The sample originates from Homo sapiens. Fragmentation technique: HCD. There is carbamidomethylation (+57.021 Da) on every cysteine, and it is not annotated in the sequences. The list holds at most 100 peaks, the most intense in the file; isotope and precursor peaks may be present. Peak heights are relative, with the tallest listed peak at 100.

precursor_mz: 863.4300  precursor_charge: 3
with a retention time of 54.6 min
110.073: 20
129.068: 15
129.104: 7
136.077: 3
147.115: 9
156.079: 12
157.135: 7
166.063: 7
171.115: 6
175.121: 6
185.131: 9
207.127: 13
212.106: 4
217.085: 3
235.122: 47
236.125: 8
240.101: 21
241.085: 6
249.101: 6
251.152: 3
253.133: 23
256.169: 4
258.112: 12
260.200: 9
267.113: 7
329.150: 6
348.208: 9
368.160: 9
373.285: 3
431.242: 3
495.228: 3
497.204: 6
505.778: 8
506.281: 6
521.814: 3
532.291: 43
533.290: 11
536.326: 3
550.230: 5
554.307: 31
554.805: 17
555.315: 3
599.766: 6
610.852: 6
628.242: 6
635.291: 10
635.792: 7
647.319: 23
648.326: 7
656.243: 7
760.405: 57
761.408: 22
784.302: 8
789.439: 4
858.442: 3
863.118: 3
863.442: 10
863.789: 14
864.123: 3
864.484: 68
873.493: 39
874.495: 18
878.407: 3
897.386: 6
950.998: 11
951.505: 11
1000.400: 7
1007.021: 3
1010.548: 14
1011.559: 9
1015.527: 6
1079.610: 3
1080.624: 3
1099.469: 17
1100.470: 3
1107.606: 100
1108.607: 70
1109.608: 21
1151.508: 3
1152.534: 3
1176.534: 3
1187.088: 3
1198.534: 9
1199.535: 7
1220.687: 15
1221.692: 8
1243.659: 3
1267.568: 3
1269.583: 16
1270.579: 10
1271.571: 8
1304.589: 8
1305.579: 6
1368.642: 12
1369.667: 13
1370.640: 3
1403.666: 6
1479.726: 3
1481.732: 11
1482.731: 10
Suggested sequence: [+43.0058]-CEEHQLCVVAVLPHILDTGAAGR
Reliability: good, 90%
PTMs: carbamylation on the N-terminus
Formula: C109H178N34O35S2
Monoisotopic mass: 2587.2635 Da
Mass error: +1.8 ppm
Explained intensity: 57%
Bond coverage: 11 of 22
Protein: Protein disulfide-isomerase A6 (PDIA6, Q15084)
Taxon: Homo sapiens
Order not fixed by the main ion series: C1-V8, A10-V11, G19-G22
Fragment annotation:
m/z 175.12: y1
m/z 431.24: y5
m/z 532.29: y6
m/z 647.32: y7
m/z 760.41: y8
m/z 873.49: y9
m/z 1010.55: y10
m/z 505.78: y10++
m/z 1107.61: y11
m/z 554.31: y11++
m/z 1220.69: y12
m/z 610.85: y12++
m/z 550.23: b8++
m/z 599.77: b9++
m/z 863.44: precursor+++
m/z 129.07: int(GA)
m/z 171.12: int(VA)
m/z 207.13: int(PH-CO)
m/z 217.09: int(DT)
m/z 235.12: int(PH)
m/z 249.10: int(EH-H2O)
m/z 251.15: int(HI)
m/z 267.11: int(EH)
m/z 348.21: int(LPH)
m/z 110.07: H immonium
m/z 236.13: int(PH) iso1
m/z 506.28: y10++ iso1
m/z 533.29: y6 iso1
m/z 554.81: y11++ iso1
m/z 648.33: y7 iso1
m/z 761.41: y8 iso1
m/z 874.50: y9 iso1
m/z 1011.56: y10 iso1
m/z 1108.61: y11 iso1
m/z 1109.61: y11 iso2
m/z 1221.69: y12 iso1